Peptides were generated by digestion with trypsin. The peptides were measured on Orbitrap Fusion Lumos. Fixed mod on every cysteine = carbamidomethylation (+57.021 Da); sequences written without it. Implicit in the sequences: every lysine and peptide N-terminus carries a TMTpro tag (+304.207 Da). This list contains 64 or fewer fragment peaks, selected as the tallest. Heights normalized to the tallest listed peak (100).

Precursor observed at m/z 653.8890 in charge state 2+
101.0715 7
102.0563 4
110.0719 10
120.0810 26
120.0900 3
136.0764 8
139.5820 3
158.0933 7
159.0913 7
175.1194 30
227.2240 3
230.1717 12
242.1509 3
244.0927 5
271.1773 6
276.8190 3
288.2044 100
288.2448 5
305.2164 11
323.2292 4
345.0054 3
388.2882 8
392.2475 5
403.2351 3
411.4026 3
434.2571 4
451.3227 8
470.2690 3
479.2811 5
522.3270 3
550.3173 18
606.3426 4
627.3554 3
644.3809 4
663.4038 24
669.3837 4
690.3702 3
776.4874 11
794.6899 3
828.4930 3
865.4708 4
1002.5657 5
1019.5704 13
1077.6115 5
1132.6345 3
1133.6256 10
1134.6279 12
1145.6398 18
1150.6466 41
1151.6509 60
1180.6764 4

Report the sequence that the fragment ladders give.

The precursor m/z of 653.8890 at charge 2+ translates to a neutral mass of 1305.763 Da.

With water plus a proton (19.018) as the starting point, the y ladder from the C-terminus reads:
y1 175.1194: +156.1016 = R
y2 288.2044: +113.0850 = L/I
y3 403.2351: +115.0307 = D
y5 644.3809: +241.1458 = perhaps L/I + Q (order unknown)
y7 828.4930: +184.1121 = perhaps A + L/I (order unknown)
Last y -> MH+ (whole peptide): 478.28 = a mass that would fit S + S, after taking off the terminal +304.21

b series, read from the N-terminus, starting from a proton (1.007):
b1 392.2475: +391.2402 = S with the terminal +304.21
b2 479.2811: +87.0336 = S
b3 550.3173: +71.0362 = A
b4 663.4038: +113.0865 = L/I
b5 776.4874: +113.0836 = L/I
b7 1019.5704: +243.0830 = perhaps D + Q, or E + N, or G + W (order unknown)
From: last b ion; to: whole peptide (MH+ - H2O); difference: 269.19 = perhaps L/I + R (order unknown)

The complement of y 403.2351 lies 128.06 from b 776.4874: Q

Matched peptide: SSALLQDLR. Calculated mass: 1305.758 Da. These steps cannot tell L from I.

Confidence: 99%
Ion assignments: y1 175.1194 | y2 288.2044 | y3 403.2351 | y5 644.3809 | y7 828.4930 | b1 392.2475 | b2 479.2811 | b3 550.3173 | b4 663.4038 | b5 776.4874 | b7 1019.5704 | y1-NH3 158.0933 | y2-NH3 271.1773 | y5-NH3 627.3554 | a3 522.3270 | internal-LQ 242.1509 | internal-QD 244.0927 | immonium Q 101.0715 | intact tag 305.2164